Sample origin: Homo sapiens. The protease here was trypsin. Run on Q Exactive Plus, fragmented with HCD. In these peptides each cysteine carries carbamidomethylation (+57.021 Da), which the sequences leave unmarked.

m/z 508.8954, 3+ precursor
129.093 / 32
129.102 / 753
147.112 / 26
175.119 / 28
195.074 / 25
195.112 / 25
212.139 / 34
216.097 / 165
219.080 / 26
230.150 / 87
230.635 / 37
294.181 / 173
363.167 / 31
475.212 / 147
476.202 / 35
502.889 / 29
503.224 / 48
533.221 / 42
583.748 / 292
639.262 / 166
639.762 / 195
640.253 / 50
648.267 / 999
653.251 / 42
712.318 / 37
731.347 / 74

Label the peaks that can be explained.
ion	m/z
y1 +R	175.12
y3²⁺ +RE	230.64
y7²⁺	476.20
y9²⁺ +TN	583.75
y10²⁺ +E	648.27
y11²⁺ +K	712.32
y11³⁺	475.21
b2 +TK	230.15
y10-H2O²⁺	639.26
y10-NH3²⁺	639.76
b2-H2O	212.14
p-H2O³⁺	502.89
p-NH3³⁺	503.22
internal TN	216.10

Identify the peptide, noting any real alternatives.
#1 TKETNCESDRER (prob. 99%)